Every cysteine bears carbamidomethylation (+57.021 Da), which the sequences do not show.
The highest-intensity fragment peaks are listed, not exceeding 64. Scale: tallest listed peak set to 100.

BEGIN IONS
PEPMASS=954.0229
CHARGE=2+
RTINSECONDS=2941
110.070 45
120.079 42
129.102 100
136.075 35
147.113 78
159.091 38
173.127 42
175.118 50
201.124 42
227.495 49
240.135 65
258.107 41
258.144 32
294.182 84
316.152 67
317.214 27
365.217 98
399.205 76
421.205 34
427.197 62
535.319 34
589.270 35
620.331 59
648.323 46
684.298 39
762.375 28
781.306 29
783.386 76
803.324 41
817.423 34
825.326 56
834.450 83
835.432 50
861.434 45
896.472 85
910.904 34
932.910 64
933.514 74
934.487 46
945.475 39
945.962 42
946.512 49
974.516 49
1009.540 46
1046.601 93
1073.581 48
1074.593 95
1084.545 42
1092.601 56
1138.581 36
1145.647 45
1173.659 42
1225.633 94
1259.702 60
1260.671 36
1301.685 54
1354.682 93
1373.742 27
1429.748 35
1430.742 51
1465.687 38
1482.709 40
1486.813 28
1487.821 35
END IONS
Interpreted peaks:
imm F 120.079
y1-H2O 129.102
imm Y 136.075
y1 147.113
b2-H2O 240.135
b2 258.144
y2 294.182
y3 365.217
b3 421.205
y5 535.319
b6 648.323
b7 762.375
y8-NH3 817.423
y8 834.450
b8 861.434
y9 933.514
b9 974.516
y10 1046.601
b10 1073.581
y11 1145.647
y12 1259.702
b12 1301.685
b14 1429.748
b14 iso1 1430.742
y15 1486.813
y15 iso1 1487.821
Sequence: KEYGGLNVLVNNAGIAFK - firm
Chemical formula: C87H139N23O25
Theoretical neutral mass: 1906.0312 Da
Matched intensity: 42%
Protein's organism: Bos taurus
Precursor neutral mass: 1906.031 Da
Order taken from the database: K1-E2, G4-L6

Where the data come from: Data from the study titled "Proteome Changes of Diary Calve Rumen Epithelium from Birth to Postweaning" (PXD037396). Taxon: Bos taurus. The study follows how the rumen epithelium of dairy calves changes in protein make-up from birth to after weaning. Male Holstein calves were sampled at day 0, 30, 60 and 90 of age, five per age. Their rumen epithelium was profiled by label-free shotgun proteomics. Recorded for this sample: strain: Holstein; material: rumen epithelium. Enzyme: trypsin. Instrument used: Q Exactive HF. Fragmentation used: HCD.